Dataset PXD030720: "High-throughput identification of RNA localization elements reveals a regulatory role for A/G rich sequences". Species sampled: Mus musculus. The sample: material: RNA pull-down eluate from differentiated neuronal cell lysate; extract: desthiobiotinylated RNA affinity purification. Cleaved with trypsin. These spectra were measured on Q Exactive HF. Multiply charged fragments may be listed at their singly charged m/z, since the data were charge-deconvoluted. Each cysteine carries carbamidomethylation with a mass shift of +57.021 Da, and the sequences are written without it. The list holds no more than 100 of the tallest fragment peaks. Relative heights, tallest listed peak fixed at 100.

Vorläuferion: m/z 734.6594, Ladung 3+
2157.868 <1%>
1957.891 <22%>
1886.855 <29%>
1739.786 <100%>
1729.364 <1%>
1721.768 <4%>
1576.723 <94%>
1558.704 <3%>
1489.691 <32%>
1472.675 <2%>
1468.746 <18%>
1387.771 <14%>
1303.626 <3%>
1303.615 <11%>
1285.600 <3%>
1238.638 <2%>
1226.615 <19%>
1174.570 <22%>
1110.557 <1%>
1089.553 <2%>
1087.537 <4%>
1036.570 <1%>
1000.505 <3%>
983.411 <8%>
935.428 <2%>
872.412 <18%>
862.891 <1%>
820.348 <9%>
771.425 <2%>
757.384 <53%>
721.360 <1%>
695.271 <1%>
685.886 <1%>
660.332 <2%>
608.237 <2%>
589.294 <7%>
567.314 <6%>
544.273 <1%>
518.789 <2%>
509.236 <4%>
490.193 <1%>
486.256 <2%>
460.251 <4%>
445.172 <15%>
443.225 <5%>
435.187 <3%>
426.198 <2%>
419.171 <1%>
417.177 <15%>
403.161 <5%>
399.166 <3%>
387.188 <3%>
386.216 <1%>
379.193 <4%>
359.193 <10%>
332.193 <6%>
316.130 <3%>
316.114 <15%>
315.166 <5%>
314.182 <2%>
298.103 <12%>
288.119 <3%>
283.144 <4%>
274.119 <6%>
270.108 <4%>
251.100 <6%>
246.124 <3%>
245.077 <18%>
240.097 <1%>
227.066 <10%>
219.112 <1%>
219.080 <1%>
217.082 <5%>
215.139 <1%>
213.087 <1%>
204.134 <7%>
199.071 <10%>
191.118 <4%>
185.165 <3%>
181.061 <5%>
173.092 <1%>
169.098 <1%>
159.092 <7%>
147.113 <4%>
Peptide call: EDAFYSWESSKDPAEQQGK (prob. 0.99)
PTMs: none
Formula: C96H136N24O36
Error: +0.7 ppm
Matched intensity: 77%
Protein match: Eukaryotic translation initiation factor 4 gamma 1 (Eif4g1, Q6NZJ6)
Assigned peaks:
y1: 147.113
W immonium: 159.092
PA internal: 169.098
AF-CO internal: 191.118
y2: 204.134
DP internal: 213.087
a2: 217.082
AF internal: 219.112
b2-H2O: 227.066
b2: 245.077
SW-CO internal: 246.124
YS internal: 251.100
SW internal: 274.119
a3: 288.119
b3-H2O: 298.103
y3-H2O: 314.182
y3-NH3: 315.166
b3: 316.114
WE internal: 316.130
y3: 332.193
y7^2+: 379.193
SWE internal: 403.161
PAEQ internal: 426.198
y4-NH3: 443.225
b4-H2O: 445.172
y4: 460.251
SWES internal: 490.193
y10^2+: 544.273
y5: 589.294
b5-H2O: 608.237
y6: 660.332
b6-H2O: 695.271
y7: 757.384
y8: 872.412
y9: 1000.505
y10: 1087.537
y11: 1174.570
y12-H2O: 1285.600
y12: 1303.615
y13-NH3: 1472.675
y13: 1489.691
y14-H2O: 1558.704
y14: 1576.723
y15-H2O: 1721.768
y15: 1739.786
y16: 1886.855
y17: 1957.891